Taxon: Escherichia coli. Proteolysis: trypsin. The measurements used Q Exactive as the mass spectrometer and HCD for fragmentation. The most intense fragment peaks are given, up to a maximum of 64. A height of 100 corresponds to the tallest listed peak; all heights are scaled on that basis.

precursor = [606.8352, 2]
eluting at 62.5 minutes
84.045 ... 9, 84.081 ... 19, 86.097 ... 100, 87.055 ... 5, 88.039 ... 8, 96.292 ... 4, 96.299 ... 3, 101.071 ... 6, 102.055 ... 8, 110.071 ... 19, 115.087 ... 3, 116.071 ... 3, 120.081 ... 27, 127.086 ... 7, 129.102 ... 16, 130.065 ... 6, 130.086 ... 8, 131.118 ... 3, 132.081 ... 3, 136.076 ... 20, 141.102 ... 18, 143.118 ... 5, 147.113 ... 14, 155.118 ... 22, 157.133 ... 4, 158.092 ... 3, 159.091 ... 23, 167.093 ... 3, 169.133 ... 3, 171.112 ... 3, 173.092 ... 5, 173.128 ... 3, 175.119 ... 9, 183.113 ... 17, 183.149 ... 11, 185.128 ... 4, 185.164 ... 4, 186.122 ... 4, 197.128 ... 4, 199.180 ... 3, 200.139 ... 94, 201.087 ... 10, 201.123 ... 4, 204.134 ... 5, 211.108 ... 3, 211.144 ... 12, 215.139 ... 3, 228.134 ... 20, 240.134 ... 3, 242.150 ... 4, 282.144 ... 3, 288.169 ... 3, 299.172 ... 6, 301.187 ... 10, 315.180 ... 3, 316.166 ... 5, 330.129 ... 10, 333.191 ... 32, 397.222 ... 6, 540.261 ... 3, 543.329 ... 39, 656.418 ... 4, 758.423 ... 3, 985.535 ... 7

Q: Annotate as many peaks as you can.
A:
ion	m/z
y(1)	147.113
y(2)	333.191
y(4)	543.329
y(5)	656.418
y(8)	985.535
b(2)	228.134
b(3)	299.172
y(1)-H2O	129.102
y(1)-NH3	130.086
y(2)-H2O	315.180
y(2)-NH3	316.166
b(2)-NH3	211.108
b(3)-NH3	282.144
a(1)	87.055
a(2)	200.139
int(IA-CO)	157.133
int(AE-CO)	173.092
int(IP-CO)	183.149
int(IA)	185.128
int(AE)	201.087
int(IP)	211.144
int(AEE)	330.129
int(PIW)	397.222
imm E-H2O	84.045
imm K-NH3	84.081
imm L/I	86.097
imm E	102.055
imm W	159.091

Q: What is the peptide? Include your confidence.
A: NIAEEIPIWK
Estimated probability: 99%

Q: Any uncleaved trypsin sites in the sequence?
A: It has none.

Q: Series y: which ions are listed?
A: y1, y2, y4, y5 and y8.